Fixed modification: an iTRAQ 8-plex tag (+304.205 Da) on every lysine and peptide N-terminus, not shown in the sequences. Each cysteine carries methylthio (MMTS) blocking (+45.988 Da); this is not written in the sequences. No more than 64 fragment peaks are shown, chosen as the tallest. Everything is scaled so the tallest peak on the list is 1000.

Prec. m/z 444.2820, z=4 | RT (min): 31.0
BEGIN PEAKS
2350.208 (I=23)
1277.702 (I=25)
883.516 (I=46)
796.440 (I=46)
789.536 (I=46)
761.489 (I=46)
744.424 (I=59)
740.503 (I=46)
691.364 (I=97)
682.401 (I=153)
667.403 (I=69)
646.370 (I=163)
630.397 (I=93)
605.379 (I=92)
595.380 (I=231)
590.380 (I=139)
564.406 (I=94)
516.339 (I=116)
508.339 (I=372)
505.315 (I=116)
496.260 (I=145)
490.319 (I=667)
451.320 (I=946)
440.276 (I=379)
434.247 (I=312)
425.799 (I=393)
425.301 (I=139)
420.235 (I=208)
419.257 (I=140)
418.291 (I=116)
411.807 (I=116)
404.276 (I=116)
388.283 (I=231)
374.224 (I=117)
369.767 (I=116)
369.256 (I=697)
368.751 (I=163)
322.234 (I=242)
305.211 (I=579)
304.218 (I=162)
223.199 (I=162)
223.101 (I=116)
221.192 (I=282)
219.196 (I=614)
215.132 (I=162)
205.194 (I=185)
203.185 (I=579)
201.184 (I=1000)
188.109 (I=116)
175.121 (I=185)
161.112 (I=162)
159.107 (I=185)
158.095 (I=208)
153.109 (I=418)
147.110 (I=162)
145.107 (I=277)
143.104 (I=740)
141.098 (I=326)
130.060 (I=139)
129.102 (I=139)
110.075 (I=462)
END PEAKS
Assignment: KLEISSGK [near certain, 99%]
Modified residues: only the fixed ones
Theoretical neutral mass: 1773.1128 Da
Intensity explained: 28%
Backbone bonds with an ion: 7 of 7
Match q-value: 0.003
Protein match: Polyribonucleotide nucleotidyltransferase 1, mitochondrial (PNPT1, Q8TCS8)
Taxon: Homo sapiens
Neutral mass: 1773.099 Da
Fragment assignments: whole tag (305.211) | b1²⁺ (369.256) | b2²⁺ (425.799) | y1 (451.320) | b3²⁺ (490.319) | y2 (508.339) | b5²⁺ (590.380) | y3 (595.380) | y4 (682.401)

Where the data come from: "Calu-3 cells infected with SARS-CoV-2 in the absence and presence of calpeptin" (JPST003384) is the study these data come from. The biological material was derived from Homo sapiens. Conditions of this sample: strain: Calu-3; material: cells. Cleaved with trypsin. The instrument was TripleTOF 5600.